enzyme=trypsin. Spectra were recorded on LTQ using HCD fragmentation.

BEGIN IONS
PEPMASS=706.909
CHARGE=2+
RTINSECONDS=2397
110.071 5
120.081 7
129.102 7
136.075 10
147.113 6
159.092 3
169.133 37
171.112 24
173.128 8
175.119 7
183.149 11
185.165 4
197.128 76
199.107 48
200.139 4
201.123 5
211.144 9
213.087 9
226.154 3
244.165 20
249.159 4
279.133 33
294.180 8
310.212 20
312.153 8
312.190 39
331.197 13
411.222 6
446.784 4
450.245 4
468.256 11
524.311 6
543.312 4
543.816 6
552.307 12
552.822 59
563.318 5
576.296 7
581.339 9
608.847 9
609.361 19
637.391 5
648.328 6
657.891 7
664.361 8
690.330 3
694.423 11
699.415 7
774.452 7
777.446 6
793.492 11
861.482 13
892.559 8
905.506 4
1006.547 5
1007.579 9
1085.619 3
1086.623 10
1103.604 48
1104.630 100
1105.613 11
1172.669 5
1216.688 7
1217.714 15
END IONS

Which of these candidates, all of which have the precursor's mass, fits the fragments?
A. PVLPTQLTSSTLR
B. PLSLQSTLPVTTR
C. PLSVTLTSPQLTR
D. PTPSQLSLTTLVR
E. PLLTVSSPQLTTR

PVLPTQLTSSTLR, option A.

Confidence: 99%
Assignments:
169.133	a2+
175.119	y1+
197.128	b2+
294.180	int. LPT-H2O
310.212	b3+
312.190	int. LPT
552.307	y10++
563.318	y5+
608.847	y11++
664.361	y6+
777.446	y7+
905.506	y8+
1006.547	y9+
1103.604	y10+
1216.688	y11+